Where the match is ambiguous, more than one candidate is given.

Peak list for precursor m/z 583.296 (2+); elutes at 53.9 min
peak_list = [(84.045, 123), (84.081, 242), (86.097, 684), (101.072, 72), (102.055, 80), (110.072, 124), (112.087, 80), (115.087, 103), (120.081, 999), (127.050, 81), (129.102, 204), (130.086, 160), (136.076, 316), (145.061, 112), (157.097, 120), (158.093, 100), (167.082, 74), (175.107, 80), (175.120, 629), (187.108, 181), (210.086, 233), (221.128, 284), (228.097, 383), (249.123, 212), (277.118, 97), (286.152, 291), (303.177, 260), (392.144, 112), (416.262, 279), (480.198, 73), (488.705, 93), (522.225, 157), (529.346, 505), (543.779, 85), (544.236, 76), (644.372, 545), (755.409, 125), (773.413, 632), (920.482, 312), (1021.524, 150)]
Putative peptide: [Carbamyl]-TTFEDLIQR
Assignment confidence: high, 99%
Chemical formula: C50H80N14O18 | Theoretical neutral mass: 1164.5775 Da | Taxon: Homo sapiens | Measured neutral mass: 1164.577 Da
Matched peaks:
Imm-E-H2O	84.045
Imm-L/I	86.097
Imm-Q	101.072
Imm-E	102.055
Imm-R-NH3	112.087
Imm-F	120.081
b1	145.061
y1-NH3	158.093
y1	175.120
internal TF-CO	221.128
b2-H2O	228.097
internal TF	249.123
internal FE	277.118
y2-NH3	286.152
y2	303.177
internal FED	392.144
y3	416.262
b4	522.225
y4	529.346
y5	644.372
y6-H2O	755.409
y6	773.413
y7	920.482
y8	1021.524

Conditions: In terms of species, the sample is from Homo sapiens. Conditions of this sample: material: lung tissue; clinical group: lung squamous cell carcinoma tumor; method: label-free LC-MS/MS, Q Exactive, basic reversed-phase fractionation; fraction: bRPLC fraction 02. Digestion: trypsin. Fragmented using HCD.